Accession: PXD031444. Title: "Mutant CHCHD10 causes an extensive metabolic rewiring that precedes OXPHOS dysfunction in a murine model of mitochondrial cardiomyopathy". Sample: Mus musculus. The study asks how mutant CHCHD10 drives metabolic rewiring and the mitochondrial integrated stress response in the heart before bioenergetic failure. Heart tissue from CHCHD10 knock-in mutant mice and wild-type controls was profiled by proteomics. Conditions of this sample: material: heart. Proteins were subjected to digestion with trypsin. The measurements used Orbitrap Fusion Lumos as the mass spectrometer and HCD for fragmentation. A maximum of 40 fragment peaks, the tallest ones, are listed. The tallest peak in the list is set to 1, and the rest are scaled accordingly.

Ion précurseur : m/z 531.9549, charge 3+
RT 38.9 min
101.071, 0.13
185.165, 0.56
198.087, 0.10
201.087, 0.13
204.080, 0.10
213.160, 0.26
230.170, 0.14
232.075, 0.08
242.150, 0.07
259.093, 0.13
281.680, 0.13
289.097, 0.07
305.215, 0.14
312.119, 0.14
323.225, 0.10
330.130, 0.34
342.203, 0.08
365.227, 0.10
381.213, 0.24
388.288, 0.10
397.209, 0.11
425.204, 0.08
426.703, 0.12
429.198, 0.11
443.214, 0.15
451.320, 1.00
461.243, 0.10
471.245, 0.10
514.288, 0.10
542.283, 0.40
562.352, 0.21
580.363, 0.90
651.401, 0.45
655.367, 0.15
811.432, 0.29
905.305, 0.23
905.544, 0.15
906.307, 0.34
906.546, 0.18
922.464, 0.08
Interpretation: LVEEAIQC(+57.02)AEK(+304.21)
Confidence: very high, 99%
Alternative assignments: none
Modifications: carbamidomethylation on C8 and a TMTpro tag on K11 | Molecular formula: C62[13C]7H117N15[15N]2O23S | Calculated mass: 1592.8404 Da | Error: +1.5 ppm | Matched intensity: 76% | Cleavages seen: 9 of 10 | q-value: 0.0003 | Protein's organism: Mus musculus | Residues the ladder does not order: L1-V2
Fragment matches: 451.320 = y1, 580.363 = y2, 651.401 = y3, 811.432 = y4, 213.160 = b2, 342.203 = b3, 471.245 = b4, 542.283 = b5, 655.367 = b6, 562.352 = y2-H2O, 281.680 = y2-H2O²⁺, 922.464 = y5-NH3, 461.243 = y5-H2O²⁺, 185.165 = a2, 514.288 = a5, 201.087 = int(EA), 204.080 = int(C(+57.02)A-CO), 232.075 = int(C(+57.02)A), 242.150 = int(IQ), 259.093 = int(EE), 289.097 = int(QC(+57.02)), 312.119 = int(EEA-H2O), 330.130 = int(EEA), 429.198 = int(VEEA), 443.214 = int(EEAI), 101.071 = imm(Q), 305.215 = cleaved tag